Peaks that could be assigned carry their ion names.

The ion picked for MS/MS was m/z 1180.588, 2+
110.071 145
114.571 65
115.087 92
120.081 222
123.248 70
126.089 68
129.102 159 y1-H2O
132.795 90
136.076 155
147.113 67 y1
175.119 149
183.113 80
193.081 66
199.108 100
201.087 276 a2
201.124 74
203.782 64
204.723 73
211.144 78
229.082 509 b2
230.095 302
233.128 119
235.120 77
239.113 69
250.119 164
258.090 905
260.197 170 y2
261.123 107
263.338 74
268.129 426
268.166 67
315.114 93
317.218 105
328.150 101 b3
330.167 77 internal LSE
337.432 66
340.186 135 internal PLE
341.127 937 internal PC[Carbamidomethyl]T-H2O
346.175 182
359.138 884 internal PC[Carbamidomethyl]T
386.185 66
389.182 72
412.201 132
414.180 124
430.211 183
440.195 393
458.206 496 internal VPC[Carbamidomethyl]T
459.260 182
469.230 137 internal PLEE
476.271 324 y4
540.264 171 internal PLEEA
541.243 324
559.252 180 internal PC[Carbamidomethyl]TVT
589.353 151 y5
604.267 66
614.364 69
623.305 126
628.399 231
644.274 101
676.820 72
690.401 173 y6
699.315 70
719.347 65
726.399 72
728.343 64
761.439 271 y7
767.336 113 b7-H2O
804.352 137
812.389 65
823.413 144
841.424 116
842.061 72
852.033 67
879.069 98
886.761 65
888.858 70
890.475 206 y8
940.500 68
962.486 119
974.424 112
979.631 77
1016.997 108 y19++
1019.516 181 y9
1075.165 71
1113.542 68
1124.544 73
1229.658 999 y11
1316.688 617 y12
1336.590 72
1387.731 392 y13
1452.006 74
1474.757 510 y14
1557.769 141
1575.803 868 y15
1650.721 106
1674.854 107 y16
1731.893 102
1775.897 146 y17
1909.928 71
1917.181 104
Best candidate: [Acetyl]-GEVPC[Carbamidomethyl]TVTSASPLEEATLSELK
ID confidence: confident
PTMs: acetylation on the N-terminus and carbamidomethylation on C5
Formula: C100H166N24O39S
Explained intensity: 52%
Bond coverage: 17 of 21
Measured neutral mass: 2359.161 Da
Order not shown by the fragments: G1-E2, P4-C5, P12-L13, S19-E20

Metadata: Origin (species): Homo sapiens. Recorded for this sample: clinical group: histologically normal; time: adult; material: heart; extract: SDS-PAGE gel protein fractionation; method: gel fractionation, LTQ Orbitrap Elite; fraction: 18. The protease here was trypsin. Spectra were acquired by HCD fragmentation.